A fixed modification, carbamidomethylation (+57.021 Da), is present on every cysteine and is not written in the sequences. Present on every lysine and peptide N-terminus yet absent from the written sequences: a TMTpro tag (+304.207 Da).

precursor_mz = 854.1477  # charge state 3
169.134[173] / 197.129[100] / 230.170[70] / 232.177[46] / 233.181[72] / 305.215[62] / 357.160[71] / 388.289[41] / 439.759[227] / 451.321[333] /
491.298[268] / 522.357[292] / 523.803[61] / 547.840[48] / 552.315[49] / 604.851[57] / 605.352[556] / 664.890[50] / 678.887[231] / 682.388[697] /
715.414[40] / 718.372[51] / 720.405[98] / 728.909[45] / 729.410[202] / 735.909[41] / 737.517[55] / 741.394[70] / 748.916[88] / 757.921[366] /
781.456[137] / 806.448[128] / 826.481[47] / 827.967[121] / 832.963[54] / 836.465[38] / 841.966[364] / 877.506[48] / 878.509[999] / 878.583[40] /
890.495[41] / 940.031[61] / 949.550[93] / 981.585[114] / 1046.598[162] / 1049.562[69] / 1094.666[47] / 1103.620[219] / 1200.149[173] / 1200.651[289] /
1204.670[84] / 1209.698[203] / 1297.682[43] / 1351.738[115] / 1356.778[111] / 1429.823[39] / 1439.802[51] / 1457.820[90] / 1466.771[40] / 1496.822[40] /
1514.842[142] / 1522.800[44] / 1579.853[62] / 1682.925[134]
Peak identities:
- internal-PV-CO, 169.134
- internal-PV, 197.129
- cleaved tag, 305.215
- internal-PVC, 357.160
- y5^2+, 439.759
- y1, 451.321
- b3^2+, 491.298
- y2, 522.357
- y7^2+, 523.803
- b4^2+, 547.840
- y8^2+, 552.315
- b5^2+, 605.352
- b6^2+, 678.887
- y3, 682.388
- b7-H2O^2+, 720.405
- b7^2+, 729.410
- b1, 737.517
- b8-H2O^2+, 748.916
- b8^2+, 757.921
- y4, 781.456
- b9^2+, 806.448
- b10-H2O^2+, 832.963
- b10^2+, 841.966
- y5, 878.509
- b11^2+, 890.495
- b12^2+, 940.031
- y6, 949.550
- b3, 981.585
- y7, 1046.598
- b4, 1094.666
- y8, 1103.620
- y9, 1204.670
- b5, 1209.698
- y10, 1351.738
- b6, 1356.778
- a7, 1429.823
- b7-H2O, 1439.802
- b7, 1457.820
- y11, 1466.771
- b8-H2O, 1496.822
- b8, 1514.842
- y12, 1579.853
- b10, 1682.925
Likeliest peptide: KEDIDFTGPAPVCAK
Probability: 99%
Close rivals: nothing close
PTMs: only the fixed ones; Formula: C96[13C]21H189N21[15N]6O33S; Calculated monoisotopic mass: 2559.4188 Da; Protein match: Probable leucine--tRNA ligase, mitochondrial (Lars2, Q8VDC0); Position in protein: 613-627; Protein's organism: Mus musculus; Observed mass: 2559.421 Da; Stretches of unproven order: E2-D3

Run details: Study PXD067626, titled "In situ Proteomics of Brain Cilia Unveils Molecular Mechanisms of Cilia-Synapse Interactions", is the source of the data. Sample organism: Mus musculus. Sample details: extract: streptavidin-enriched biotinylated proteins; fraction: fraction 7. The digest was prepared with trypsin. Fragment ions were generated by HCD.